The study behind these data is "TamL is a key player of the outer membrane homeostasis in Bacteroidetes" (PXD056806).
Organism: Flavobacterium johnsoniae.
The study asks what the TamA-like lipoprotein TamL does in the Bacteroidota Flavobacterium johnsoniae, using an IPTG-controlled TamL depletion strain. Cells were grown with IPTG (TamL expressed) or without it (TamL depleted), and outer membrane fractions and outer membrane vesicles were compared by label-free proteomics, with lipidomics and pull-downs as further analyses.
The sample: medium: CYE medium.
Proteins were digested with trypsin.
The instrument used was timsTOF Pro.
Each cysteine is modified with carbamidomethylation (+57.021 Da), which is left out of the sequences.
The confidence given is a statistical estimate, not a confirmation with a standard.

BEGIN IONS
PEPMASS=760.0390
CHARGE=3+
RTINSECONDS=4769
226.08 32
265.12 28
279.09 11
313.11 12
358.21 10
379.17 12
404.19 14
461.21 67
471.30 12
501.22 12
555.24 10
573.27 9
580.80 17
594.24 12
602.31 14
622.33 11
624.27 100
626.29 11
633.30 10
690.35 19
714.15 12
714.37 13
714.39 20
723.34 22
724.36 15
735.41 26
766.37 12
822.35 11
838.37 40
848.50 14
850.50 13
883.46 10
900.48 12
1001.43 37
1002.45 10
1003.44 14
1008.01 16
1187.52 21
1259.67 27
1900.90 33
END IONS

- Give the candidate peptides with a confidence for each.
  TYLPIFINESVYDVYGDNR
Conf.: almost certain
Could also be: n/a

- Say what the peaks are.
  y3 at 404.19, y4 at 461.21, y5 at 624.27, y6 at 723.34, y7 at 838.37, y8 at 1001.43, y8^2 at 501.22, y10 at 1187.52, y16 at 1900.90, b2 at 265.12, b6 at 735.41, b7 at 848.50, b11-18 at 1259.67, internal-PIF at 358.21, internal-LPIF at 471.30, internal-PIFINE at 714.39

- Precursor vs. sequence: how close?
  The expected m/z is 760.0391, making the error -0.1 ppm.